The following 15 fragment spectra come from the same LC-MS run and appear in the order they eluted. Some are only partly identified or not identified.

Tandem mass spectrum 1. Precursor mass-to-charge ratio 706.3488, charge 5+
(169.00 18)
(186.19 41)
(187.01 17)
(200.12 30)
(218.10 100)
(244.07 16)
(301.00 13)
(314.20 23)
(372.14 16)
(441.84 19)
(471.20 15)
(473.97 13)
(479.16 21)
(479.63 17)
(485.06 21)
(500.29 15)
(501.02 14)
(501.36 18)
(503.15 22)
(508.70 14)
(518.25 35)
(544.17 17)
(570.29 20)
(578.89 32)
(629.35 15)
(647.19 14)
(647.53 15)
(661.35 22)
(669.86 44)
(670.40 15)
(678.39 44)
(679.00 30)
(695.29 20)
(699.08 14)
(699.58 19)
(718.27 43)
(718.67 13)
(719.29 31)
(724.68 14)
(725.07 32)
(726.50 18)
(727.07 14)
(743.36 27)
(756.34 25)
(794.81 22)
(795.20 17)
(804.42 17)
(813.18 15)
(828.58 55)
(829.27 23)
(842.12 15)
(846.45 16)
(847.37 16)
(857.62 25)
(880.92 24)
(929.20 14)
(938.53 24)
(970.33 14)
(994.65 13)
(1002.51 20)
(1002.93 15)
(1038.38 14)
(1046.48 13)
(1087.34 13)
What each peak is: nothing assigned
Rank 1: unassigned

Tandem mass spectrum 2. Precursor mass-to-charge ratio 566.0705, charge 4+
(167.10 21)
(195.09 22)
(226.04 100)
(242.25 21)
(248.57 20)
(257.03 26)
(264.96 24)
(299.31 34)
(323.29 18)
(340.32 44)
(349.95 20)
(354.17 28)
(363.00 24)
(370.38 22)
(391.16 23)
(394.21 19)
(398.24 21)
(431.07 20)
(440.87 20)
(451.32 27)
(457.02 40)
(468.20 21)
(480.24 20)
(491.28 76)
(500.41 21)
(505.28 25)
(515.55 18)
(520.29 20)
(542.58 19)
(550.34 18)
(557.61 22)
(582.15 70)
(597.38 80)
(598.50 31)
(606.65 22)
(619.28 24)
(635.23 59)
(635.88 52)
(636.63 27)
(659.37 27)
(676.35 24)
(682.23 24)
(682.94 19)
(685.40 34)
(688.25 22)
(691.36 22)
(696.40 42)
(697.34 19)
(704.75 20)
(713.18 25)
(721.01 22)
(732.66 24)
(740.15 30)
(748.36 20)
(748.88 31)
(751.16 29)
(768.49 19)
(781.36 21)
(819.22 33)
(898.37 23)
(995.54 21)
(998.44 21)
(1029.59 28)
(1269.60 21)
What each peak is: nothing assigned
Rank 1: no confident match

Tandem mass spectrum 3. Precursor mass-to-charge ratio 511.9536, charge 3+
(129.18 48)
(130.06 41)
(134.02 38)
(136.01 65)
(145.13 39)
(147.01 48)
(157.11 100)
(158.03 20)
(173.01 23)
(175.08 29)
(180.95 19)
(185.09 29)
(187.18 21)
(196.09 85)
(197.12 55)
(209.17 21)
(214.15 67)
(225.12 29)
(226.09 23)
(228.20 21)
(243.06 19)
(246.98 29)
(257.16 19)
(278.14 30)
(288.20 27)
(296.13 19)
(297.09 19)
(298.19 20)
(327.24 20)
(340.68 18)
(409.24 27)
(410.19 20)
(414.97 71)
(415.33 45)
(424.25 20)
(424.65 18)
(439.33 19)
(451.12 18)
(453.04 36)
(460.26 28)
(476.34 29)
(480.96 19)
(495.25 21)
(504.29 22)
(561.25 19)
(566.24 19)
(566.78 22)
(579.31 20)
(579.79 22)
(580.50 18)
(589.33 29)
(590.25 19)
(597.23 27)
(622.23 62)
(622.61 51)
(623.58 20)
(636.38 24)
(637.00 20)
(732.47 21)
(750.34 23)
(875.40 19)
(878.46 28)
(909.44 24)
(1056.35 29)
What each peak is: y1 147.01; y3 2+ 145.13; y6 622.23; b2 214.15; b5 2+ 278.14; y1-H2O 129.18; b2-H2O 196.09; b3-NH3 296.13; b4-H2O 409.24
Rank 1: VNVNKIKDFGEAAK via the M+1 peak
Confidence: high
Also possible: none close
Modified residues: none; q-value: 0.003

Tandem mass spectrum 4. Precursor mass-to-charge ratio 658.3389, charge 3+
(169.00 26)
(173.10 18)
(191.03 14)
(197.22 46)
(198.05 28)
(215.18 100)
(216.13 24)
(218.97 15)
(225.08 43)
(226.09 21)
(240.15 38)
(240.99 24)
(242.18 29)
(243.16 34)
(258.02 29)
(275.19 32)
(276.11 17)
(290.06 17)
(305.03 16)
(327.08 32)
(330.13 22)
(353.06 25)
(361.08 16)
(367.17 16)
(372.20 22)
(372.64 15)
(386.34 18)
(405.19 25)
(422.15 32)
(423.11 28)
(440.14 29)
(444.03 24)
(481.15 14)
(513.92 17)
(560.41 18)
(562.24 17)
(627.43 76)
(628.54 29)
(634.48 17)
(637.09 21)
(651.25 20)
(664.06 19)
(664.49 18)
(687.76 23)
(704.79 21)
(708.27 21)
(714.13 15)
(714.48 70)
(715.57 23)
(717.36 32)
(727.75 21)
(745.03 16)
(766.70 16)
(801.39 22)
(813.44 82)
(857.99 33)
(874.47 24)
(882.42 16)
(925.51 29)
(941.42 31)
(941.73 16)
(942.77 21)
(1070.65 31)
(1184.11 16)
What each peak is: y2 275.19; y6 627.43; y7 714.48; y8 813.44; y9 941.73; y10 1070.65; b2 243.16; b2-H2O 225.08; b4-H2O 440.14; a2 215.18; y6 isotope 628.54; y7 isotope 715.57
Rank 1: ELQSMADQEQVSPAAIKK
Confidence: high
Also possible: none close
Modified residues: none

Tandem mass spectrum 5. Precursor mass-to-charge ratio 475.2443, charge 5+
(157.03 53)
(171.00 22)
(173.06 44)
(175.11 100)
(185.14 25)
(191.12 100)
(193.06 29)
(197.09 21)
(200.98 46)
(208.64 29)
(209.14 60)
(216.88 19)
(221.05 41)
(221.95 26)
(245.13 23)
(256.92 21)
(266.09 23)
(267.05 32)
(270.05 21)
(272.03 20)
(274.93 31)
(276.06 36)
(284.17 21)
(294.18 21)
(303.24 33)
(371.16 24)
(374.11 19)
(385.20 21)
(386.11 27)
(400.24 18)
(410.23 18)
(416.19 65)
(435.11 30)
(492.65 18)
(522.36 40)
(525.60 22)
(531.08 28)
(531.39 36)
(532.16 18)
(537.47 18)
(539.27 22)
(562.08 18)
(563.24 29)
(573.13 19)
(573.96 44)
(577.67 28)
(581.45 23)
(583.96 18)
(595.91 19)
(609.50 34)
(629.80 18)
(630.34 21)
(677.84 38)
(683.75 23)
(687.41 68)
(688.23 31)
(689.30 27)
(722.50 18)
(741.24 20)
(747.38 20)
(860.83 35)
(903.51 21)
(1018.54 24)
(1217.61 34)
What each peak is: y1 175.11; y5 531.39; y9 1018.54; y10 2+ 573.96; b2 270.05; b3 385.20; b3 2+ 193.06; b6 741.24; b6 2+ 371.16; b11 2+ 677.84; y1-H2O 157.03; y4-H2O 400.24
Rank 1: RIDEINKELN[Deamidated]QVMEQLGDAR
Confidence: low
Also possible: RIDEINKELNQ[Deamidated]VMEQLGDAR [very low]; R[Deamidated]IDEINKELNQVMEQLGDAR [very low]; RIDEINKELNQVMEQLGDAR via the M+1 peak [very low]

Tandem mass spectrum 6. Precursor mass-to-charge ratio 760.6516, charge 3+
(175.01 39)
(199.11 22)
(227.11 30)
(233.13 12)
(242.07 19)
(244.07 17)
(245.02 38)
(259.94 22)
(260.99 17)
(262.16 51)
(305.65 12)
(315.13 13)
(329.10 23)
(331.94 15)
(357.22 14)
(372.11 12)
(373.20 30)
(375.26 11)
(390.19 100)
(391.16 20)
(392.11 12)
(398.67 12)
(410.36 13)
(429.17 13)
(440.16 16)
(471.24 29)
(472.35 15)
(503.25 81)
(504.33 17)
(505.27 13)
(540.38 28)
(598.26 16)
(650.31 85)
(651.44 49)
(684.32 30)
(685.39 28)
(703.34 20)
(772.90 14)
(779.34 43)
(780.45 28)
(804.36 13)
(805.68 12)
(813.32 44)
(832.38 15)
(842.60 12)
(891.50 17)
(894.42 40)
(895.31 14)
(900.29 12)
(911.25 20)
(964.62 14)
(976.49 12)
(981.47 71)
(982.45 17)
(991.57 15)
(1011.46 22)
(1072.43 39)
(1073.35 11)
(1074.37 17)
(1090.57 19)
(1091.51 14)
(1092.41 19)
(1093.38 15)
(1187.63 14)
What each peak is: y1 175.01; y2 262.16; y3 390.19; y4 503.25; y5 650.31; y6 779.34; y7 894.42; y8 981.47; b2 244.07; b3 357.22; b4 471.24; b8 911.25; y3-NH3 373.20; b2-NH3 227.11; b7-H3PO4 684.32; b8-H3PO4 813.32; b9-H3PO4 900.29; b11-H3PO4 1072.43; a3 329.10; y3 isotope 391.16; y4 isotope 504.33; y6 isotope 780.45; y7 isotope 895.31; y8 isotope 982.45; b11-H3PO4 isotope 1073.35
Rank 1: SRINS[Phospho]SGESGDESDEFLQSR
Confidence: low
Also possible: SRINSS[Phospho]GESGDESDEFLQSR [low]
The peaks do not settle the modification site.

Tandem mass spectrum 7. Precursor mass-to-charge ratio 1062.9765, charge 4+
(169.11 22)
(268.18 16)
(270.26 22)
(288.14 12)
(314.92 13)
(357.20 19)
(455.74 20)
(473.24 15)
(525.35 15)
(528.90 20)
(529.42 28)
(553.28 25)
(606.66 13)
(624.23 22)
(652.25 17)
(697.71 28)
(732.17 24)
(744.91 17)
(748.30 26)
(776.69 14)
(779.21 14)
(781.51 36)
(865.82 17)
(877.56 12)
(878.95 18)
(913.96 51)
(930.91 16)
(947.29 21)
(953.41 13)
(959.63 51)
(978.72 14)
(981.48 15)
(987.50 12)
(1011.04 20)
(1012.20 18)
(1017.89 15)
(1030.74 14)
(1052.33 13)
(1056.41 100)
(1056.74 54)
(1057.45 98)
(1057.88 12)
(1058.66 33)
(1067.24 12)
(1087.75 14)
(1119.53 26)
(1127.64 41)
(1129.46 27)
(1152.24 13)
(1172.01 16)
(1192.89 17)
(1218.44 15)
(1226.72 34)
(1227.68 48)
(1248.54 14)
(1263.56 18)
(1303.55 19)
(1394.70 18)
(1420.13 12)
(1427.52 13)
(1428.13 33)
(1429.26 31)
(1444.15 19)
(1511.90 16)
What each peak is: y8 959.63; y9 1056.41; y9 2+ 528.90; y10 1127.64; y11 1226.72; y13 1394.70; y23 2+ 1172.01; y37 3+ 1303.55; b11 2+ 624.23; b17 2+ 953.41; b18 2+ 1017.89; b23 2+ 1227.68; b29 2+ 1511.90; b5-H2O 553.28
Rank 1: VKLDDDSDDDEESKEGQESSSSAANTNPAVAPPC[Carbamidomethyl]VVVEEK via the M+1 peak
Confidence: moderate
Also possible: none close

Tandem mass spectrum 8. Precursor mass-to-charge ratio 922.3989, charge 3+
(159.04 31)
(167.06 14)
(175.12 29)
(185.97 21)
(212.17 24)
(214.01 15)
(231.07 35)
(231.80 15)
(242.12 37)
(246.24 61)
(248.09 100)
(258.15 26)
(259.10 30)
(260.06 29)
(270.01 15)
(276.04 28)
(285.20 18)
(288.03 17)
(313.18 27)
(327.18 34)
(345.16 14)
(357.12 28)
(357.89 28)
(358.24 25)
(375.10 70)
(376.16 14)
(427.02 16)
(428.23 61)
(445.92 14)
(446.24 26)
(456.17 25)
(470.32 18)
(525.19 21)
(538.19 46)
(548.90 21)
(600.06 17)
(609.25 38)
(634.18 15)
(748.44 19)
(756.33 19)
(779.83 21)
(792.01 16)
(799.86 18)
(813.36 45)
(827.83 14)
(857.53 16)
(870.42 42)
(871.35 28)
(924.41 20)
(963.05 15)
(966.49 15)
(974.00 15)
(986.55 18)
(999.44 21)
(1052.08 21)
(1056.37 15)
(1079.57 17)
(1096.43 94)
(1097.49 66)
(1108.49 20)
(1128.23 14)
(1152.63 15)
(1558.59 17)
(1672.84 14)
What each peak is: nothing assigned
Rank 1: unassigned

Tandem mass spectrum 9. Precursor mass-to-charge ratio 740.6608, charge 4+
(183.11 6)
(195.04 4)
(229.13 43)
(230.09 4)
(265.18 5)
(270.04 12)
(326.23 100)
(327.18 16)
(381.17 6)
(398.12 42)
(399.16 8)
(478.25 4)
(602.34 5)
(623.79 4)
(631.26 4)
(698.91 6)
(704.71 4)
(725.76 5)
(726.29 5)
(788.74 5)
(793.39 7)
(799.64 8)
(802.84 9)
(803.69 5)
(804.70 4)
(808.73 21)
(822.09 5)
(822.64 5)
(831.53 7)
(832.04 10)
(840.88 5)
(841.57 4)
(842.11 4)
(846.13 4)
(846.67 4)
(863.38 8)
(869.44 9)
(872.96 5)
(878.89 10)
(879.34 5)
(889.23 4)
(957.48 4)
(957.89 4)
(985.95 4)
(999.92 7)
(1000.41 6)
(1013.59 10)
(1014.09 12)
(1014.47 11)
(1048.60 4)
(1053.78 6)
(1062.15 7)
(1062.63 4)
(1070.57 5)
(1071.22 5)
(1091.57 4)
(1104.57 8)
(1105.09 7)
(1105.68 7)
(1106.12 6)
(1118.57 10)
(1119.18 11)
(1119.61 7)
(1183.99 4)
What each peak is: y2 229.13; y3 326.23; b4 398.12; b16 2+ 802.84; b19 2+ 957.48; b25 3+ 808.73; b27 3+ 878.89; b3-H2O 265.18; b4-NH3 381.17; b5-NH3 478.25; b23-NH3 2+ or b23-H2O 2+ 1118.57; b4 isotope 399.16
Rank 1: KPGDPPGPPRPPKEPGPPDKGGPGLPLPPL via the M+1 peak
Confidence: high
Also possible: none close
Modified residues: none; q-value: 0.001

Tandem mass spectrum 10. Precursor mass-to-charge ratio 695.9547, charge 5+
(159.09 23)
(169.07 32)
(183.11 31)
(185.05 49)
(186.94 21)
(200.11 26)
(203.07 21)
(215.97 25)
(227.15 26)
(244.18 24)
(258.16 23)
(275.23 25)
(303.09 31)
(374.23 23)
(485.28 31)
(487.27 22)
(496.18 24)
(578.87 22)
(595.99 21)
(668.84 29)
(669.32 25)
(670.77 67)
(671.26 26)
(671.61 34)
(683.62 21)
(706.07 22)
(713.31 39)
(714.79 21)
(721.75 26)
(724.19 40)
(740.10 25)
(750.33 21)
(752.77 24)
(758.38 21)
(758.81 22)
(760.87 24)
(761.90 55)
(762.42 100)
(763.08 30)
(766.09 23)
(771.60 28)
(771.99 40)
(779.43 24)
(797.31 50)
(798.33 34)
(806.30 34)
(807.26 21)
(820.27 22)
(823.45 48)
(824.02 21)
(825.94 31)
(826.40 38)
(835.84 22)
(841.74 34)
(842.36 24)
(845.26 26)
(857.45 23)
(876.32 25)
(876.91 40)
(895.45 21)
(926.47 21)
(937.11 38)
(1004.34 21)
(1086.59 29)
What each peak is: y2 275.23; y4 485.28; y7 842.36; y9 1086.59; y11 2+ 668.84; y15 2+ 825.94; y16 2+ 876.91; b3 303.09; b9 2+ 496.18; b12 2+ 670.77; b15 2+ 806.30; b24 3+ 835.84; y2-NH3 258.16
Rank 1: SSQLHSLTHFSDISALTGGTVHLDEDQNPIKK
Confidence: high
Also possible: none close
Modified residues: none

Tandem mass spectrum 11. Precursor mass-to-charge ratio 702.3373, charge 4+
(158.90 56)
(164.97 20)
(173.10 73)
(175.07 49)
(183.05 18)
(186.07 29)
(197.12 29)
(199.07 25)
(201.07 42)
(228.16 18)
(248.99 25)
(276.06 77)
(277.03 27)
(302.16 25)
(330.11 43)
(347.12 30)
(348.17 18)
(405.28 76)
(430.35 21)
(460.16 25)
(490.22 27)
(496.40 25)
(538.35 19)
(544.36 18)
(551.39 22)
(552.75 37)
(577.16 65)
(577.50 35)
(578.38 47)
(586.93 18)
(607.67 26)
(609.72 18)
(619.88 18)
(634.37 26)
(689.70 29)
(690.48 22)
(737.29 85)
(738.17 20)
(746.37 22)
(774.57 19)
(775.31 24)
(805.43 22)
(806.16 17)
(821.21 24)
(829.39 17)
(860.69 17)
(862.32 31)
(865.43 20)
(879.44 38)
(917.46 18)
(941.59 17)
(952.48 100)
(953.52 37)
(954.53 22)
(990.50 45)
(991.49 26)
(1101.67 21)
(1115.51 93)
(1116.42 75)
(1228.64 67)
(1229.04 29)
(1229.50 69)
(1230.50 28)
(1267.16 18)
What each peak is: y1 175.07; y3 405.28; y5 577.16; y6 737.29; y7 865.43; y8 952.48; y9 1115.51; y10 1228.64; b2 201.07; b2-H2O 183.05; b3-H2O 330.11; b8-NH3 990.50; a2 173.10; y6 isotope 738.17; y8 isotope 953.52; b8-NH3 isotope 991.49; y9 isotope 1116.42
Rank 1: EAFQLFDRTGDGKILYSQC[Carbamidomethyl]GDVMR
Confidence: high
Also possible: none close
Modified residues: carbamidomethylation on C19

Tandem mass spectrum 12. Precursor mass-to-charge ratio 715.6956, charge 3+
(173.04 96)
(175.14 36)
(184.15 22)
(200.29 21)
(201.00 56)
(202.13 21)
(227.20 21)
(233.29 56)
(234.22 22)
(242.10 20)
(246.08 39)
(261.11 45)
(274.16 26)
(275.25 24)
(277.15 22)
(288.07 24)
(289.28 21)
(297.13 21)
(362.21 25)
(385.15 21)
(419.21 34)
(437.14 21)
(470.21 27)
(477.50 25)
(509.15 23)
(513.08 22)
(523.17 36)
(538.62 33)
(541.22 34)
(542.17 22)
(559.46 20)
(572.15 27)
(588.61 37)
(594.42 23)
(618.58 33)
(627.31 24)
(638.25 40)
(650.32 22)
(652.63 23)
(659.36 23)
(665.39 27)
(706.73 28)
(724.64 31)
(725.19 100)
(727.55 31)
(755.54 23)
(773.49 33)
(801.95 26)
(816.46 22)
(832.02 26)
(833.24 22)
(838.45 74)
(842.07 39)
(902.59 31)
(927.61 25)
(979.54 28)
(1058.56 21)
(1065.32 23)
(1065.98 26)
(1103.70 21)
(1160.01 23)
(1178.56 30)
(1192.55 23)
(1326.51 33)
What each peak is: y1 175.14; y4 523.17; y5 638.25; y6 725.19; y7 838.45; b2 261.11; b3 362.21; b9 1065.32; b10 1178.56; a2 233.29
Rank 1: FLTSEKLMDLQLSDSNFR via the M+1 peak
Confidence: very high
Also possible: none close
Modified residues: none; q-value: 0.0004

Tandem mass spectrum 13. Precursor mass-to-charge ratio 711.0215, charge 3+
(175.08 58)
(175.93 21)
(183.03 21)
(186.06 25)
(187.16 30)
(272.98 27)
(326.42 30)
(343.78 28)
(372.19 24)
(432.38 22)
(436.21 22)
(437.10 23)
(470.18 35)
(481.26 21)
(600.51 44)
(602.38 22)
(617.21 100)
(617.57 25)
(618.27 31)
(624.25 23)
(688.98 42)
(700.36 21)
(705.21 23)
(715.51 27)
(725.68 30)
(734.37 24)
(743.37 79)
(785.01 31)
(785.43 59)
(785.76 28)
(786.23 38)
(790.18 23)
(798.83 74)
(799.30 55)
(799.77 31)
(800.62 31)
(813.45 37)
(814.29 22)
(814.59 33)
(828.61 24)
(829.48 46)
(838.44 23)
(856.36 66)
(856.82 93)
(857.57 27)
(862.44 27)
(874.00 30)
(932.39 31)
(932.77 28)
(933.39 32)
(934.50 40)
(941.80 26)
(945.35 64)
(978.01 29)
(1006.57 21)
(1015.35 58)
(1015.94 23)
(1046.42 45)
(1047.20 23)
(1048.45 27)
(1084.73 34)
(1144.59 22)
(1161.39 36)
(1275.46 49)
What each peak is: y1 175.08; y3 437.10; y4 600.51; y6 785.43; y7 945.35; y8 1046.42; y9 1161.39; b6 743.37; b6 2+ 372.19; b7 856.36; b9 1084.73; b5-H2O 624.25; b7-H2O or b14-H2O 2+ 838.44
Rank 1: IRLVC[Carbamidomethyl]TILDTC[Carbamidomethyl]GQYFDR via the M+1 peak
Confidence: very high
Also possible: none close
Modified residues: carbamidomethylation on C5 and carbamidomethylation on C11; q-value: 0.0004

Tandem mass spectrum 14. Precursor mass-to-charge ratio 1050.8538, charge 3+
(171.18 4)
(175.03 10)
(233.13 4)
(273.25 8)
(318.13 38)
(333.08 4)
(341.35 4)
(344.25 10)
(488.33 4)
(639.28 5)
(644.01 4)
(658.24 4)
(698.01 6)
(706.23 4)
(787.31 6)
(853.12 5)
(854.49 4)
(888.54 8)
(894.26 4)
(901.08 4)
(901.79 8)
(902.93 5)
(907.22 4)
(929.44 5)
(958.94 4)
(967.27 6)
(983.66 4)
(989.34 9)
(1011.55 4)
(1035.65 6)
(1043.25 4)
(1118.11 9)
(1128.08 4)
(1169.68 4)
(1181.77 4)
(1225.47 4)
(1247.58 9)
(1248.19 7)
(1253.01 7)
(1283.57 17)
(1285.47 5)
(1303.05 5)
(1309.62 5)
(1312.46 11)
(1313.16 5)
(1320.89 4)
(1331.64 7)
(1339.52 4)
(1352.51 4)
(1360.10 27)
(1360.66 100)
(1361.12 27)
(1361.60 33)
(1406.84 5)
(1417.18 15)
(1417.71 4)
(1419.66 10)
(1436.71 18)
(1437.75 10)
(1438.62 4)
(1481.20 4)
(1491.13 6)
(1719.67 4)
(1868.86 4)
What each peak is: y1 175.03; y4 488.33; y6 787.31; y7 888.54; y8 1035.65; y11 1436.71; y16 2+ 1011.55; y20 2+ 1247.58; y22 2+ 1360.10; y22 3+ 907.22; y23 2+ 1417.18; b2 171.18; b3 318.13; b22 2+ 1331.64; y11-NH3 1419.66; y24-H2O 2+ 1481.20; b6-H2O 639.28; y11 isotope 1437.75
Rank 1: GLFLPEDENLREKGDWSQFTLWQQGR via the M+1 peak
Confidence: high
Also possible: none close
Modified residues: none; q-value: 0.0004

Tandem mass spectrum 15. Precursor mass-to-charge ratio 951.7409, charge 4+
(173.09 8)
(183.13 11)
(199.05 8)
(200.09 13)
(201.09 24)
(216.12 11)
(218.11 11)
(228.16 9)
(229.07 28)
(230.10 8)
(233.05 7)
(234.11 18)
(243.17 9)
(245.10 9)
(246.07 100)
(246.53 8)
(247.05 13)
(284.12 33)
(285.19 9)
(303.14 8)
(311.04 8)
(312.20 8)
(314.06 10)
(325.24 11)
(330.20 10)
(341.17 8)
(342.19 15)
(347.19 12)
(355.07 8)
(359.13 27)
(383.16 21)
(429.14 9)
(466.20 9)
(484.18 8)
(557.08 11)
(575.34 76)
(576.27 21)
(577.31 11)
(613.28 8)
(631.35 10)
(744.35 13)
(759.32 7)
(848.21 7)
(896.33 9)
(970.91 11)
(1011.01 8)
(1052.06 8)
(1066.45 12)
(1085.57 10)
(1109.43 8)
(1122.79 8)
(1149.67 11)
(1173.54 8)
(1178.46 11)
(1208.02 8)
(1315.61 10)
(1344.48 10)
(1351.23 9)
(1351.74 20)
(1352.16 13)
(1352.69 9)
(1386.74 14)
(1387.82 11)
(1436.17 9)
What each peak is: y2 234.11; y3 347.19; y5 575.34; y7 759.32; y12 1315.61; y24 2+ 1351.23; b2 246.07; b3 359.13; b30 3+ 1109.43; y2-H2O 216.12; y3-NH3 330.20; b2-NH3 229.07; b3-H2O 341.17; b3-NH3 342.19; b10-NH3 1085.57; a2 218.11; y5 isotope 576.27
Rank 1: MNLPGEVTFLPLNKLDVRDTAYPETNDAIPMISK via the M+1 peak
Confidence: high
Also possible: none close
Modified residues: none; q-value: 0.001

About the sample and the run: The biological source of the sample is Homo sapiens. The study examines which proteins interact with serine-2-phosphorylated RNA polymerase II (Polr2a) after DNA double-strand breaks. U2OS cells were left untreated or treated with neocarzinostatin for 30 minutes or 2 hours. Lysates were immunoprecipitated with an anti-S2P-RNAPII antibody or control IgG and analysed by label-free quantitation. The sample: strain: U2OS; material: cell lysate immunoprecipitate; treatment: neocarzinostatin; time: 2 h; antibody: S2P-RNAPII; extract: immunoprecipitation, on-bead digestion. Proteins were subjected to digestion with trypsin. Setup: Orbitrap Fusion Lumos, HCD. Fragment m/z values are accurate only to about 0.5.